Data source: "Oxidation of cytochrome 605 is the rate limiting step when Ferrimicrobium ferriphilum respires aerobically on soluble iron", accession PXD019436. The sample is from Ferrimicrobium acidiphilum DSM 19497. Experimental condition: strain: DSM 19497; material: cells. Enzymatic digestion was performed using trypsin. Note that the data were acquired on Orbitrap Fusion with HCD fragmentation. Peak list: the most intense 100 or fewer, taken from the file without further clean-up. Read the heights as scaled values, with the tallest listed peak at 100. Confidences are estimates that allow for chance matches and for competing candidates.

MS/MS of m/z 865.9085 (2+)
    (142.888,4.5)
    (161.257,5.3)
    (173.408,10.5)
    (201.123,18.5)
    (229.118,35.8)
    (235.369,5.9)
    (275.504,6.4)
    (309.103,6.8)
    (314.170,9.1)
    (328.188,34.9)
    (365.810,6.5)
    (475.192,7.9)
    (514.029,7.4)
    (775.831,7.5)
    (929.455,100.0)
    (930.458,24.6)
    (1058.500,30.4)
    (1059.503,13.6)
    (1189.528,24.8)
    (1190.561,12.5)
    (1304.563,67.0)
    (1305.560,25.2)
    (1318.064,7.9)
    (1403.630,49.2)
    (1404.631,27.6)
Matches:
  DLVVDMEPFFAQ(+0.98)YR (80%)
What each peak is: 201.123 -> a2+ | 229.118 -> b2+ | 314.170 -> int VVD | 328.188 -> b3+ | 929.455 -> y7+ | 930.458 -> y7+ isotope | 1058.500 -> y8+ | 1059.503 -> y8+ isotope | 1189.528 -> y9+ | 1304.563 -> y10+ | 1305.560 -> y10+ isotope | 1403.630 -> y11+ | 1404.631 -> y11+ isotope